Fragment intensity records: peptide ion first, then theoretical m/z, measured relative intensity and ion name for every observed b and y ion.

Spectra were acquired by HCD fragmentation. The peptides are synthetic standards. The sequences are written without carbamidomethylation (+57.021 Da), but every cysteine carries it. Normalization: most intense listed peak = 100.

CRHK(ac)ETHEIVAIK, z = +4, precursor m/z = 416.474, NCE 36
147.1128 48 y1
159.0732 1 b2²⁺
227.6026 2 b3²⁺
260.1969 24 y2
312.6554 4 b4²⁺
317.1390 11 b2
331.1557 3 b7³⁺
331.2340 16 y3
374.1699 10 b8³⁺
377.1767 8 b5²⁺
411.8646 4 b9³⁺
427.7005 9 b6²⁺
430.3024 13 y4
454.1979 10 b3
496.2300 43 b7²⁺
543.3865 2 y5
560.7513 100 b8²⁺
617.2933 20 b9²⁺
624.3035 5 b4
753.3461 20 b5
854.3937 22 b6

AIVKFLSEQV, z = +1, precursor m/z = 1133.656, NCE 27
185.1284 16 b2
246.1448 7 y2
284.1969 22 b3
412.2918 29 b4
462.2195 3 y4
559.3602 97 b5
672.4443 100 b6
722.3719 17 y6
759.4763 36 b7
850.4669 43 y7
888.5189 48 b8
949.5353 23 y8
1016.5775 53 b9

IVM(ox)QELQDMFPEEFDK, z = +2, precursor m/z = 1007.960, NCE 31
147.1128 5 y1
213.1598 15 b2
262.1397 9 y2
360.1952 20 b3
409.2082 17 y3
488.2537 6 b4
538.2507 14 y4
617.2963 18 b5
667.2933 5 y5
730.3804 5 b6
764.3461 100 y6
858.4390 2 b7
911.4146 23 y7
973.4659 5 b8
1042.4550 13 y8
1104.5063 2 b9
1157.4819 18 y9
1251.5748 1 b10
1285.5405 10 y10
1398.6246 12 y11
1527.6672 3 y12
1655.7257 2 y13